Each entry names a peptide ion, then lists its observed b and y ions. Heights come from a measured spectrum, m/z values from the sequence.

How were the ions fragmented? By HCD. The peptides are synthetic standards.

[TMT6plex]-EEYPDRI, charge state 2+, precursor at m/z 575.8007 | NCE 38
132.102	70	y1
288.203	849	y2
359.213	240	b1
488.255	909	b2
500.283	110	y4
510.253	200	b6^2+
651.319	999	b3
663.346	310	y5
792.389	180	y6
863.398	739	b5

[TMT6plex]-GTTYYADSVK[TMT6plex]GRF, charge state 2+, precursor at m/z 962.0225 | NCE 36
287.192	200	b1
322.187	60	y2
388.239	220	b2
489.287	330	b3
652.350	300	b4
772.922	90	b10^2+
815.414	310	b5
879.483	360	b12^2+
886.451	140	b6
922.567	999	y6
1001.478	729	b7
1037.594	110	y7
1108.631	190	y8
1271.695	190	y9
1535.806	90	y11

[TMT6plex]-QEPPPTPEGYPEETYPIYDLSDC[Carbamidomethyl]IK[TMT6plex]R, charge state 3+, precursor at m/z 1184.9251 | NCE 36
175.119	90	y1
358.229	330	b1
403.249	200	y4^2+
460.763	20	y5^2+
487.271	999	b2
532.377	30	y2
560.821	300	y7^2+
584.324	340	b3
618.334	30	y8^2+
645.461	20	y3
681.377	50	b4
699.866	60	y9^2+
778.430	10	b5
804.935	360	y11^2+
879.477	519	b6
886.466	100	y12^2+
920.518	50	y5
936.990	70	y13^2+
1001.511	50	y14^2+
1007.551	100	y6
1066.033	10	y15^2+
1105.573	110	b8
1114.559	240	y16^2+
1120.635	300	y7
1162.594	160	b9
1196.091	10	y17^2+
1224.601	50	y18^2+
1235.661	110	y8
1325.657	320	b10
1337.649	90	y20^2+
1398.725	140	y9
1436.699	30	y22^2+
1485.226	100	y23^2+
1511.809	40	y10
1533.752	80	y24^2+
1551.753	20	b12
1608.862	390	y11
1771.925	50	y12
1872.973	20	y13

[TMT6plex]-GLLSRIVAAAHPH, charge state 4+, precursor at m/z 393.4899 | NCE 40
156.077	619	y1
195.598	70	y3^2+
231.116	10	y4^2+
253.130	549	y2
287.192	240	b1
378.750	999	b5^2+
390.188	10	y3
400.276	310	b2
435.292	190	b6^2+
461.226	30	y4
484.826	230	b7^2+
513.360	160	b3
520.345	250	b8^2+
532.263	20	y5
555.863	130	b9^2+
591.382	20	b10^2+
600.392	90	b4
603.300	10	y6

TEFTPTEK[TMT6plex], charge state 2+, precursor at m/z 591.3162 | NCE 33
231.098	410	b2
352.213	440	y4^2+
376.276	100	y1
378.166	170	b3
402.737	100	y5^2+
479.214	90	b4
505.318	100	y2
606.366	120	y3
703.419	999	y4
804.466	140	y5
951.535	80	y6